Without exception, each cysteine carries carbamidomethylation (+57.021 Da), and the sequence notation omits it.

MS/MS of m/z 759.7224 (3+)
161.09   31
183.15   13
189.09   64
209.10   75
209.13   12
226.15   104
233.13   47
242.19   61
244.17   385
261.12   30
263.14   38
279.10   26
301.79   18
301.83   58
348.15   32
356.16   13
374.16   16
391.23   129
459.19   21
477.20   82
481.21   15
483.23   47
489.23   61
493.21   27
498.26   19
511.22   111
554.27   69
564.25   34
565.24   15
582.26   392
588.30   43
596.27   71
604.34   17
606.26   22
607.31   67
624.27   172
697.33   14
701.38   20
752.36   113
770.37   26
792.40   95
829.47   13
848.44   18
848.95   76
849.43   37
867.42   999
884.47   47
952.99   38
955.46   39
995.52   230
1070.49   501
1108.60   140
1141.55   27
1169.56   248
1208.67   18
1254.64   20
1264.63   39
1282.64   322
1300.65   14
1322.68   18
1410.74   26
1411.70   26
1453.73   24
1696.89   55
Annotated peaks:
- b2, 189.09
- internal HA, 209.10
- y2-H2O, 226.15
- internal PY-CO, 233.13
- internal LK, 242.19
- y2, 244.17
- internal PY, 261.12
- internal YD, 279.10
- internal PYS, 348.15
- b4-H2O, 356.16
- b4, 374.16
- y3, 391.23
- internal PYSE, 477.20
- a5, 483.23
- internal PLYD, 489.23
- b5-H2O, 493.21
- y8++, 498.26
- b5, 511.22
- a6, 554.27
- b6-H2O, 564.25
- b6, 582.26
- internal PLYDV, 588.30
- y10++, 604.34
- y5, 607.31
- internal PYSEF, 624.27
- y6-H2O, 752.36
- y6, 770.37
- b8, 792.40
- y7, 867.42
- b9, 955.46
- y8, 995.52
- b10, 1070.49
- y9, 1108.60
- b11, 1169.56
- a12, 1254.64
- b12-H2O, 1264.63
- b12, 1282.64
- b13, 1410.74
Ranking:
1. TSGQHAPLYDVLKPYSEFPK - 0.99
PTMs: none
Molecular formula: C106H157N25O31
Protein: TauD/TfdA-like domain-containing protein (SMACR_02737, A0A8S9A6P8)
Residues: 38-57
Organism: Sordaria macrospora
Measured neutral mass: 2276.145 Da
Residues whose order the peaks leave open: T1-S2, G3-Q4, P7-L8, S16-E17, P19-K20

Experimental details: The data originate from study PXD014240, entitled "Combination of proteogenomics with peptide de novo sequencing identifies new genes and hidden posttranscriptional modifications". Sample source (organism): Sordaria macrospora. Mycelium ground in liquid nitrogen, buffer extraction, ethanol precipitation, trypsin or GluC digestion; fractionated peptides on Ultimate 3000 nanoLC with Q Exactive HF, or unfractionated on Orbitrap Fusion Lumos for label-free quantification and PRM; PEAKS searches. Experimental condition: strain: R19027 (wild type); genotype: wild type; genome: PRJNA391581; material: mycelium; time: 7 days; medium: BMM liquid medium; method: trypsin digestion, pH 8. Enzymatic digestion was performed using trypsin.